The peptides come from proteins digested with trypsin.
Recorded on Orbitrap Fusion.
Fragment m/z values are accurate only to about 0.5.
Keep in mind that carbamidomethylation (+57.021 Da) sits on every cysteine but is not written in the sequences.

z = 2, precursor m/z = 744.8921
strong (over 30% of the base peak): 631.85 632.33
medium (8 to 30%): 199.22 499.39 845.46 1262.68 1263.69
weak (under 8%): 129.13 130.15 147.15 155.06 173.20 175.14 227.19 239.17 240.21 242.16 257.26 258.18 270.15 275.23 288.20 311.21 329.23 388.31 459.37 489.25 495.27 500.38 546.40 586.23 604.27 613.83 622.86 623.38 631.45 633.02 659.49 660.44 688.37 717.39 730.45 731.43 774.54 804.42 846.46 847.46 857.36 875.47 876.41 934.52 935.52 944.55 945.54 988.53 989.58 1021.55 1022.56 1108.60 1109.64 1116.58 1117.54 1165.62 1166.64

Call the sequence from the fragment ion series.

Precursor m/z 744.8921 at 2+ works out to 1487.770 Da neutral mass.

The y series is read from the C-terminus and starts from water plus a proton (19.018):
y1 147.15: +128.13 = K/Q
y2 275.23: +128.08 = K/Q
y3 388.31: +113.08 = L/I
y4 459.37: +71.06 = A
y5 546.40: +87.03 = S
y6 659.49: +113.09 = L/I
y7 774.54: +115.05 = D
y8 934.52: +159.98 = C(+57.02)
y9 1021.55: +87.03 = S
y10 1108.60: +87.05 = S
y11 1165.62: +57.02 = G
y12 1262.68: +97.06 = P
Delta mass, final y ion to intact peptide (MH+): 226.10 = a gap (could be E + P, or L/I + L/I, in either order)

Together the steps give (226.10 Da)PGSSCDLSAL(K/Q)(K/Q), with each open stretch written as its mass. I and L are not distinguished.

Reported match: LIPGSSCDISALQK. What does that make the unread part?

Gap 226.10 -> LI (226.168)
The peptide's calculated mass is 1487.765 Da.

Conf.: firm, 99%
Annotated peaks: 129.13 y1-H2O | 147.15 y1 | 199.22 a2 | 227.19 b2 | 257.26 y2-H2O | 258.18 y2-NH3 | 275.23 y2 | 388.31 y3 | 459.37 y4 | 546.40 y5 | 622.86 y12-H2O^2+ | 631.85 y12^2+ | 659.49 y6 | 660.44 y6 13C | 774.54 y7 | 934.52 y8 | 935.52 y8 13C | 1021.55 y9 | 1022.56 y9 13C | 1108.60 y10 | 1109.64 y10 13C | 1165.62 y11 | 1166.64 y11 13C | 1262.68 y12 | 1263.69 y12 13C